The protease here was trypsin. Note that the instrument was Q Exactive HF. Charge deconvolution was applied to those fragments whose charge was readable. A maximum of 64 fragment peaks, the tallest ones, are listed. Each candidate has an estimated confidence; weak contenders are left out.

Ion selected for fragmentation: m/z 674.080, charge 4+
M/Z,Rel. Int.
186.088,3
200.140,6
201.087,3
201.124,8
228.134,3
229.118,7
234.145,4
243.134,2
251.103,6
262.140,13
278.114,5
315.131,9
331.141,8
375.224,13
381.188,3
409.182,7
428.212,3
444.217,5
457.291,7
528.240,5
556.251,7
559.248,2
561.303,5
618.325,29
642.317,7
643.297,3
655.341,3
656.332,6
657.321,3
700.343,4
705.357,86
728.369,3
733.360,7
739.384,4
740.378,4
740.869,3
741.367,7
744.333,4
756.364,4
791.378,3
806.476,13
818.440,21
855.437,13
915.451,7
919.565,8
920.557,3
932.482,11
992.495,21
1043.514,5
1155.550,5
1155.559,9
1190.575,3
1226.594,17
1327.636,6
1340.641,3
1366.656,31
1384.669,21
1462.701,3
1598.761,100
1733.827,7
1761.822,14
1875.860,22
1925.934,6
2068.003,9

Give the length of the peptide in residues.
Length: 24 residues.

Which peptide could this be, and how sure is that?
AEAHFSLVHYAGTVDYNISGWLDK (99%)

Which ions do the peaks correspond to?
- 200.140: int NI-CO
- 201.087: b2
- 201.124: int SL
- 228.134: int NI
- 229.118: int LD
- 262.140: y2
- 278.114: int YN
- 331.141: int SGW
- 375.224: y3
- 381.188: a4
- 409.182: b4
- 556.251: b5
- 561.303: y4
- 618.325: y5
- 642.317: b12(2+)
- 705.357: y6
- 728.369: a7
- 733.360: b14-H2O(2+)
- 756.364: b7
- 818.440: y7
- 855.437: b8
- 915.451: y8-NH3
- 932.482: y8
- 992.495: b9
- 1155.559: b10
- 1226.594: b11
- 1366.656: b13-H2O
- 1384.669: b13
- 1598.761: b15
- 1733.827: a16
- 1761.822: b16
- 1875.860: b17

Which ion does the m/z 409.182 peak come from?
Ion: b4. m/z: 409.182. Corresponds to the first 4 residues (AEAH), charge 1+.

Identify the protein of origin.
Myosin heavy chain, fast skeletal muscle (myhz1.3, B8A569), residues 577 to 600; number of other genes with the same peptide: 4.

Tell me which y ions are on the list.
y2, y3, y4, y5, y6, y7 and y8.

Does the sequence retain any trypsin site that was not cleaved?
None were missed.